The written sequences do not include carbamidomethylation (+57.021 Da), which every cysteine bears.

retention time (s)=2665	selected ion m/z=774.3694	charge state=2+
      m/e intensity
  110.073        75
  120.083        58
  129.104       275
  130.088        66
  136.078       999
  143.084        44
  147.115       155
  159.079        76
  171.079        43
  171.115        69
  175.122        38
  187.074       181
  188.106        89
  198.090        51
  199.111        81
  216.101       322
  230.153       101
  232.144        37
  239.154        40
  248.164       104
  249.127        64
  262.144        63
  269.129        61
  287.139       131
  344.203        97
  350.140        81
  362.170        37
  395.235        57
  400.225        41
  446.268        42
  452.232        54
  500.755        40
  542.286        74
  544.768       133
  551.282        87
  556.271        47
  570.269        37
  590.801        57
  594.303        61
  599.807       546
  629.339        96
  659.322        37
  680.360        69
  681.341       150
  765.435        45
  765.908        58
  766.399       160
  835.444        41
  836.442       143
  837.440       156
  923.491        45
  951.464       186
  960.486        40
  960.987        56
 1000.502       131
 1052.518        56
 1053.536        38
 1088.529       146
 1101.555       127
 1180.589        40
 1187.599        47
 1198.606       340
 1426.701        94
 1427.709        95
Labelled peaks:
147.115 y1
248.164 y2
395.235 y3
629.339 y5
766.399 y6
837.440 y7
1000.502 y8
500.755 y8^2+
1101.555 y9
551.282 y9^2+
1198.606 y10
599.807 y10^2+
681.341 y11^2+
187.074 b2
350.140 b3
129.104 y1-H2O
130.088 y1-NH3
230.153 y2-H2O
1180.589 y10-H2O
590.801 y10-H2O^2+
159.079 a2
171.115 internal-PT-CO
199.111 internal-PT
249.127 internal-FT
110.073 imm H
120.083 imm F
136.078 imm Y
Rank 1: GEYPTYAHSFFTK, probability 90%
Modifications: none
Chemical formula: C74H98N16O21
Theoretical neutral mass: 1546.7092 Da
Mass error: +9.7 ppm
Explained intensity: 62%
Backbone bonds with an ion: 10 of 12
Order taken from the database: G1-E2, S9-F10
Another precursor seems to contribute: NTALYTTKPNYESGVAYAIDK, 3+, precursor 773.74. Ions: b2 216.101, y2 262.144, b3 287.139, b4 400.225, y4 446.268, y9 923.491, y13 1426.701

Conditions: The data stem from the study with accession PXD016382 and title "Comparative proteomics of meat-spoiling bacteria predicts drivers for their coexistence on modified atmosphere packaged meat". The peptides result from digestion with trypsin. Acquired on Q Exactive HF-X with HCD.